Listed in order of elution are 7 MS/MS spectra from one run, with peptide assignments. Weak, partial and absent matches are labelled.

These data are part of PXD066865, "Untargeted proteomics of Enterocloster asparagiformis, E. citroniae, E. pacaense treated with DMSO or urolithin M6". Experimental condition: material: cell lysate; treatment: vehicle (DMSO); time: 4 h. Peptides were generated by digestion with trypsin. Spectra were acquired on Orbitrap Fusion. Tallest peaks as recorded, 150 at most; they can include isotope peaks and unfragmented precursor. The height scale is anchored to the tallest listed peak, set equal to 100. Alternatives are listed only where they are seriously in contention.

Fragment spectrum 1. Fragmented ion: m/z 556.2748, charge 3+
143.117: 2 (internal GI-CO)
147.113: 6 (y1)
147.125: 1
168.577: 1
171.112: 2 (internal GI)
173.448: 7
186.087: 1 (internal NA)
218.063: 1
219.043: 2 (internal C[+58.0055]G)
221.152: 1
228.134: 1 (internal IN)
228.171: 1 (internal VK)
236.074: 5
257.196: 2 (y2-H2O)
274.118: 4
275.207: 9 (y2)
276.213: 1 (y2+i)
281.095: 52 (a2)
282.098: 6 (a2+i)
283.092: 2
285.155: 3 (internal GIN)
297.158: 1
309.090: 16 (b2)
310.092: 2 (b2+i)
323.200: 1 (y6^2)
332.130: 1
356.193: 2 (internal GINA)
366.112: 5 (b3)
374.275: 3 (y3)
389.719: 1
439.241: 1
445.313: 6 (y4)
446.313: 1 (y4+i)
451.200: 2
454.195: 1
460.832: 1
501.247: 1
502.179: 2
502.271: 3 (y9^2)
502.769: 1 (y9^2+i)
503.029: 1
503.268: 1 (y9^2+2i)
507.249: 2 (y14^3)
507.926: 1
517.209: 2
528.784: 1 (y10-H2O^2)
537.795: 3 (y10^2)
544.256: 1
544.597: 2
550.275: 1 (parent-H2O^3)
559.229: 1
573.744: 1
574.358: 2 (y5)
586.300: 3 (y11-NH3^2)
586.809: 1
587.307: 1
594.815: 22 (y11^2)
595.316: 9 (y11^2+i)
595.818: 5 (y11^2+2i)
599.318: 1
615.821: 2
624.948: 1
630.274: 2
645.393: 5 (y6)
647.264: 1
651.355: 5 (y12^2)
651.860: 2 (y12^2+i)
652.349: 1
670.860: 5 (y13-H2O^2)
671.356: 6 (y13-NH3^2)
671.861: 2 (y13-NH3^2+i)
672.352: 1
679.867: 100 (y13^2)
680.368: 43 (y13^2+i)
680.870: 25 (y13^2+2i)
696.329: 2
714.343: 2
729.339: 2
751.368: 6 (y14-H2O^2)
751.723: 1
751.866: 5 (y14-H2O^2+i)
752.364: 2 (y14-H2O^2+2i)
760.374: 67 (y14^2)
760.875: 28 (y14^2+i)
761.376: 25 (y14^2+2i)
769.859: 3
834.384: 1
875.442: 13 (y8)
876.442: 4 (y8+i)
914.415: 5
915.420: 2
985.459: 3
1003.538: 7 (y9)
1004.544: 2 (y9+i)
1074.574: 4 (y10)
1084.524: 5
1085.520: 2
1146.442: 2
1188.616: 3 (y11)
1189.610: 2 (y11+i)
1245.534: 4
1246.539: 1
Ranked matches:
1. FC[+58.0055]GINAKDDAEAVKK	highly likely, 90%

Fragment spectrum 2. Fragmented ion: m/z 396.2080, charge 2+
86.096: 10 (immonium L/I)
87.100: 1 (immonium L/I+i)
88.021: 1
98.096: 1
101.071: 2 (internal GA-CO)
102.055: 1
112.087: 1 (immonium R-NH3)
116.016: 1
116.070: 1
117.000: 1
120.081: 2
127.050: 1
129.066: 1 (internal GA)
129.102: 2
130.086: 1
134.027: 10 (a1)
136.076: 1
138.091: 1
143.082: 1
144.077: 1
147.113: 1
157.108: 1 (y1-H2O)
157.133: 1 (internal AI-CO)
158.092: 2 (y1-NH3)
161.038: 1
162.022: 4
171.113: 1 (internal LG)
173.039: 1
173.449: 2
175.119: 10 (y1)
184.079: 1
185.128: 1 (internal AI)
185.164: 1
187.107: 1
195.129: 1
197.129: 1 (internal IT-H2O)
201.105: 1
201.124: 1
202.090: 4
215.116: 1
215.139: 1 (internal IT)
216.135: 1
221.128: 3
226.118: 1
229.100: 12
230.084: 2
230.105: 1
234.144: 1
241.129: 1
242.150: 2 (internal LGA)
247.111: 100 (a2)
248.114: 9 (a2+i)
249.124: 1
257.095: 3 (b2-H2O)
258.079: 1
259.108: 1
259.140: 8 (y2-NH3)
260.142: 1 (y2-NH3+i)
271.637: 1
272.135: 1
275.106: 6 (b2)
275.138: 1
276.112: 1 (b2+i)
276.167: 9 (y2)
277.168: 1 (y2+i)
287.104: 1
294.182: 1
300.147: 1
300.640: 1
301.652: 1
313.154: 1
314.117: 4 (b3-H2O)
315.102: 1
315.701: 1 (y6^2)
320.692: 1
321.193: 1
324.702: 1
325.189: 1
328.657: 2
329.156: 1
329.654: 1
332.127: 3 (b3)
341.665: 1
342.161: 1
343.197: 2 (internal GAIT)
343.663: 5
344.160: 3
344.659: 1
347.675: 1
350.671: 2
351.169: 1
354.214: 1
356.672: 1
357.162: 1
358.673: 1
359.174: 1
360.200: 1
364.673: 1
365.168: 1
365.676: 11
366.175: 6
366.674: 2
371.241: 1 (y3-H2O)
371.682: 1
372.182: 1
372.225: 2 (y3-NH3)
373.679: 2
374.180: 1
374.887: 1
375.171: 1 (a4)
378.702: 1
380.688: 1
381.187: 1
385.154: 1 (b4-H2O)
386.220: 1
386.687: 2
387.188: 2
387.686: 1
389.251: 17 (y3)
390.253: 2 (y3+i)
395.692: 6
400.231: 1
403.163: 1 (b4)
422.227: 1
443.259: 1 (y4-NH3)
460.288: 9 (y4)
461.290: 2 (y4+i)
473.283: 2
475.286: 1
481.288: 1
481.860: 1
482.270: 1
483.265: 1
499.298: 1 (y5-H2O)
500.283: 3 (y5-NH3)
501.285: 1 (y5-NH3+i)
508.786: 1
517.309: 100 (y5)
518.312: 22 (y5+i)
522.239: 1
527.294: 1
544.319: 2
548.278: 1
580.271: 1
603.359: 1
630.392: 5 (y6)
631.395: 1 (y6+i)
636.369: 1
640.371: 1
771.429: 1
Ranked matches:
1. C[+58.0055]LGAITR	highly likely, 90%

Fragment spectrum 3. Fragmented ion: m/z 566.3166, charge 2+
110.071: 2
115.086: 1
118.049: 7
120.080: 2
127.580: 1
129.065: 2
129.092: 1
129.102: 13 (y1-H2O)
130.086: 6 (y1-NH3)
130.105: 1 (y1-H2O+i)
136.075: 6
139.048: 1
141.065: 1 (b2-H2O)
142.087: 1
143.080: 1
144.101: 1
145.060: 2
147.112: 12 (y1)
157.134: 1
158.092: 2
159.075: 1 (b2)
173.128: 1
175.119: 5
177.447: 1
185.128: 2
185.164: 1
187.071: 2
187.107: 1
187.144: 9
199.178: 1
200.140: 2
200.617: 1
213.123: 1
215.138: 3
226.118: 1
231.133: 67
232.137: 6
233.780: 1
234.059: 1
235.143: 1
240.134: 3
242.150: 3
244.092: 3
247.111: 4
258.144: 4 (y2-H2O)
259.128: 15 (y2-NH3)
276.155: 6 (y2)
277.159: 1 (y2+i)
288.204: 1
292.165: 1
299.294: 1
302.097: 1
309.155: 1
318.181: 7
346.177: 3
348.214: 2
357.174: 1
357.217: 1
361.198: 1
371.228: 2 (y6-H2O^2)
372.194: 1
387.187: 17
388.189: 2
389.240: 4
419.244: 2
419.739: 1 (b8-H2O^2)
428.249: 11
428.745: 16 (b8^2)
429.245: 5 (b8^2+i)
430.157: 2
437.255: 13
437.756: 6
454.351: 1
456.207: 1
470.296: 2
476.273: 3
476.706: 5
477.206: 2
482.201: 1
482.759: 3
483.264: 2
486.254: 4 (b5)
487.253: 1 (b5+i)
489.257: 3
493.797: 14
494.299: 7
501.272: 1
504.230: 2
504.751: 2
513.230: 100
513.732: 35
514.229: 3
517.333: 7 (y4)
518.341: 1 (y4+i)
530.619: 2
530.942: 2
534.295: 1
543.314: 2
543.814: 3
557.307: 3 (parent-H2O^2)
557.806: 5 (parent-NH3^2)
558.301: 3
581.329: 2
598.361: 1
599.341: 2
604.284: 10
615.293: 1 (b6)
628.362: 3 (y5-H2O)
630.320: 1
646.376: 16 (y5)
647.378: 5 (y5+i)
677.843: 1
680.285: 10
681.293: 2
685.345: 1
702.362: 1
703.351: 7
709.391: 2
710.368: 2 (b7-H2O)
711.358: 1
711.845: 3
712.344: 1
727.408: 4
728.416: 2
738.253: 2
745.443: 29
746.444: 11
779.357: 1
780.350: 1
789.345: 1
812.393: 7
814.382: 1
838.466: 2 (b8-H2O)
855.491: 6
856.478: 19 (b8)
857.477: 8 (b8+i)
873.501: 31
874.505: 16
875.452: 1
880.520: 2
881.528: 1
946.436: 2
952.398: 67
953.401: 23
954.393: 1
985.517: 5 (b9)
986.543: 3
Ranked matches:
1. TGDVIEIKEK	about even, 45%
2. TGDIVEIKEK	about even, 40%
The peaks leave doubt about the order of one residue pair.

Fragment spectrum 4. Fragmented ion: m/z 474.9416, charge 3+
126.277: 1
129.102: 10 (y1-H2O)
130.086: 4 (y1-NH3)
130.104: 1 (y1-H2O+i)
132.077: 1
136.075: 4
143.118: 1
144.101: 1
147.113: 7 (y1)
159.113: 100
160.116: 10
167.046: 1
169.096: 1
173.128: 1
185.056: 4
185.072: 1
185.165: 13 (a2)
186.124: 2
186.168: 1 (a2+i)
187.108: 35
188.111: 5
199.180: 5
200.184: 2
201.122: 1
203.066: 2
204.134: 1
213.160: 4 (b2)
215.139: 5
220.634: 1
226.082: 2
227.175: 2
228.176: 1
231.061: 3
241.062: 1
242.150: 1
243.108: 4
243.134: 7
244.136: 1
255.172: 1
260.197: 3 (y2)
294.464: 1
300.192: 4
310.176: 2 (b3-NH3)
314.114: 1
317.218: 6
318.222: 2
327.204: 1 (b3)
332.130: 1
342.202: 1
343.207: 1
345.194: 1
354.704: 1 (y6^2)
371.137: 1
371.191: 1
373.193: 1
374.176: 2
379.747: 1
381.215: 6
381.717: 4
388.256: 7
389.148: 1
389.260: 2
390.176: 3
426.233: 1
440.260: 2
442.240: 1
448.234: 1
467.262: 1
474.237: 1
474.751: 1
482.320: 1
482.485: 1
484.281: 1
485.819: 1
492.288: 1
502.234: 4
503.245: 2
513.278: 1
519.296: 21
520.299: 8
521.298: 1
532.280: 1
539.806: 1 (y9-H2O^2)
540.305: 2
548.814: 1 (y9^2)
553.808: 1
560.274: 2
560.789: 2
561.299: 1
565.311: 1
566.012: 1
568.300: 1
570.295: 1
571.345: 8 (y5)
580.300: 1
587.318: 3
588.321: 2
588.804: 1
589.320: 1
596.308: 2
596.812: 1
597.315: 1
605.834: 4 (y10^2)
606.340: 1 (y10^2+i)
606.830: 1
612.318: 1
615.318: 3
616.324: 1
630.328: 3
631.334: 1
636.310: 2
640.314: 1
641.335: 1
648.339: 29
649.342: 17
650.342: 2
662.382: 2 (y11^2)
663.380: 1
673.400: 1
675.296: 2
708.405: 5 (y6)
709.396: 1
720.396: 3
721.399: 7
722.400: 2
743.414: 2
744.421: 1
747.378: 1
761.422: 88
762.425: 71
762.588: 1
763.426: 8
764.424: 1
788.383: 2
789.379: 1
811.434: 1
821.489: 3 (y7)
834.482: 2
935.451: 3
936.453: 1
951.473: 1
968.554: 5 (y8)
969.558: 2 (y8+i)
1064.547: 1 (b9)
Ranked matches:
1. VINQFIHPDVLK	highly likely, 90%
Probable co-eluting peptide: SVLEMAGIK [z=2] - b2 187.11, b3 300.19, y3 317.22, y4 388.26, y5 519.30, b5 560.27, y6 648.34, y7 761.42

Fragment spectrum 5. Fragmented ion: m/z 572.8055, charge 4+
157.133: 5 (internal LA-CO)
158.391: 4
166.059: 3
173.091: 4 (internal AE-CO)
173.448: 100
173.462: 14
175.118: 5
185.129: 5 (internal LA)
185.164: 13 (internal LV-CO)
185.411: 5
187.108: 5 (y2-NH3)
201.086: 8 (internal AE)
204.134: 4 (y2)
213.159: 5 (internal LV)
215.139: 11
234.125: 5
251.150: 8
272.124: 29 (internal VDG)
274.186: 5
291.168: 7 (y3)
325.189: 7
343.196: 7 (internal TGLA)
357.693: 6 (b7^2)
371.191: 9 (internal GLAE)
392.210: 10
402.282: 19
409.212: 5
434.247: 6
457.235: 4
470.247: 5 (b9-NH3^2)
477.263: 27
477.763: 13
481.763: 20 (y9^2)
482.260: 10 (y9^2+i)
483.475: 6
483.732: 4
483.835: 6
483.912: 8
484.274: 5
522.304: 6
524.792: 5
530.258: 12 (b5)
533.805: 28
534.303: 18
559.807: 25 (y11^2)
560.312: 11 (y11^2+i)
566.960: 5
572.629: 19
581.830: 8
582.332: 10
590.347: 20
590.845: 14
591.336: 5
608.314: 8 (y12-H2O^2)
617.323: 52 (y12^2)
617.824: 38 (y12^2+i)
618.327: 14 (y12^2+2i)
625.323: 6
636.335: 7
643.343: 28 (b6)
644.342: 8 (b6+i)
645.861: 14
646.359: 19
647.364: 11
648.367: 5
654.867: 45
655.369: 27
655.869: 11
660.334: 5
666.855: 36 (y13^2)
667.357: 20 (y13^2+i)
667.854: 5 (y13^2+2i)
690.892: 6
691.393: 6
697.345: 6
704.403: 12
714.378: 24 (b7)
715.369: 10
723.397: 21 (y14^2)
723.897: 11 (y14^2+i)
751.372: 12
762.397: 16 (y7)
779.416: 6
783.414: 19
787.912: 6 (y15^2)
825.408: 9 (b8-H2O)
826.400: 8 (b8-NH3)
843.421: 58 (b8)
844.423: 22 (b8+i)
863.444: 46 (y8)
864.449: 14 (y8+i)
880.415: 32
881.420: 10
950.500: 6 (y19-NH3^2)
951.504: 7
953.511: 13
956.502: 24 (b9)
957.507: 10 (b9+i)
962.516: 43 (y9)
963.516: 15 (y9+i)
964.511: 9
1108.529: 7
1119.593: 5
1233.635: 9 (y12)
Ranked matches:
1. KENTGLAELVDGVVTDLKDSGK	almost certain, 99%

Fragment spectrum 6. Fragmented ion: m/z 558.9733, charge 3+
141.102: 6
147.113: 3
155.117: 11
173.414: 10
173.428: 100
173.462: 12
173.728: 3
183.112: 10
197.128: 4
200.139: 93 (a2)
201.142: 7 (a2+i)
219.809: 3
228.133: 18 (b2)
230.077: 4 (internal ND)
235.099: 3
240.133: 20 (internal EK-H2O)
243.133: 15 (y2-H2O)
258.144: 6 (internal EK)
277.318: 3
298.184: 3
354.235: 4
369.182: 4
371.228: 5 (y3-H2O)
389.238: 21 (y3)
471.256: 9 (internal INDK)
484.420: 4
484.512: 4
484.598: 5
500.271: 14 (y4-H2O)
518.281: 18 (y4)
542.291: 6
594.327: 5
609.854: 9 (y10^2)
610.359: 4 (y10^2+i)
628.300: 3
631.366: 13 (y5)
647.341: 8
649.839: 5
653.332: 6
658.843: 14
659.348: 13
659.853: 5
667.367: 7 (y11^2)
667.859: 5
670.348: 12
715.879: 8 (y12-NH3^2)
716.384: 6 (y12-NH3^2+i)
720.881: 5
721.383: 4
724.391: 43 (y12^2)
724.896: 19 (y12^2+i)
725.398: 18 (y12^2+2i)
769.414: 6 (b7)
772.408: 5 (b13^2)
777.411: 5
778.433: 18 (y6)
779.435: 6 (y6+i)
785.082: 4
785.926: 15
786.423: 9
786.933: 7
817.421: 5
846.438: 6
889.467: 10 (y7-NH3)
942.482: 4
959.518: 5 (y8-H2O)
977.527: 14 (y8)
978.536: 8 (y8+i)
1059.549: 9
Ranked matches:
1. NINDKLAQFLEKEL	almost certain, 99%

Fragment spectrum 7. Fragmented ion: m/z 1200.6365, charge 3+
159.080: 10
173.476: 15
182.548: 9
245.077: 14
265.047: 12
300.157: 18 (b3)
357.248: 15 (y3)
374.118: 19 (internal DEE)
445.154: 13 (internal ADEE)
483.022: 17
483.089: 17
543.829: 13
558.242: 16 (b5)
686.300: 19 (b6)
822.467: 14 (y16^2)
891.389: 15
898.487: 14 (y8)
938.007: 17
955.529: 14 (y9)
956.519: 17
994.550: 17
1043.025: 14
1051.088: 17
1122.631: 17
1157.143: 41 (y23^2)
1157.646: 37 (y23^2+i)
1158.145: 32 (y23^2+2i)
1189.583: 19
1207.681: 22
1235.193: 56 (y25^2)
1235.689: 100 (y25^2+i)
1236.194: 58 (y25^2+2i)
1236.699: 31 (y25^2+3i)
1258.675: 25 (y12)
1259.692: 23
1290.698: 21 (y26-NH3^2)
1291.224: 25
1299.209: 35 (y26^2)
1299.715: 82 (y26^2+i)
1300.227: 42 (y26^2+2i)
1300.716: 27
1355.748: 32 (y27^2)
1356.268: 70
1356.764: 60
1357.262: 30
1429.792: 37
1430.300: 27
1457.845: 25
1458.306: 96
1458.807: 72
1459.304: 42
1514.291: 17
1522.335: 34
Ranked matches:
1. IADEEQGFLQGVAAALLTETGKVGFVGGQEINPIK	highly likely, 90%